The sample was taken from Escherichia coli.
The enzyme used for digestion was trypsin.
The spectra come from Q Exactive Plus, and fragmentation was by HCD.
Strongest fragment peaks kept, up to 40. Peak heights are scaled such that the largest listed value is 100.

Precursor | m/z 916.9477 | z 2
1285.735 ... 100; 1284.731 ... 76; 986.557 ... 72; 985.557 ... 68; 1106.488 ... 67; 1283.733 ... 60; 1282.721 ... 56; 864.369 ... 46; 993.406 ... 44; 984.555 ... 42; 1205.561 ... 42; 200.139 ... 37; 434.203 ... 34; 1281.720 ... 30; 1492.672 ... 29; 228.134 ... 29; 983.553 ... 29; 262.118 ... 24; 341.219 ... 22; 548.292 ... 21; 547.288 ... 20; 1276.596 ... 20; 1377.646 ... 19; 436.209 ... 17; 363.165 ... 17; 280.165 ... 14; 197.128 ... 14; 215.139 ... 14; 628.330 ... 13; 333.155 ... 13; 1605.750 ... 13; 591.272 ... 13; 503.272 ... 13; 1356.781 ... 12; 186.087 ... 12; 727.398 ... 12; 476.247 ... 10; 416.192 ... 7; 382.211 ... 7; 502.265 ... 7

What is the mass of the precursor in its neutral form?
The calculation (m/z − 1.00728) × 2 returns 1831.881 Da.

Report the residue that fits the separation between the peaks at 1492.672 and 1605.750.
The gap equals 113.078 and corresponds to leucine or isoleucine (L/I), which has a residue mass of 113.084.

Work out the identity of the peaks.
200.14 = a2, 228.13 = b2, 341.22 = b3, 591.27 = y5, 628.33 = b6, 727.40 = b7, 864.37 = y8, 993.41 = y9, 1106.49 = y10, 1205.56 = y11, 1276.60 = y12, 1377.65 = y13, 1492.67 = y14, 1605.75 = y15

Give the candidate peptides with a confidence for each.
1. NLLDTAVLEGTDEESAR, probability 99%

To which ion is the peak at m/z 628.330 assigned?
m/z: 628.330 | Ion: b6 | Description: the first 6 residues (NLLDTA), charge 1+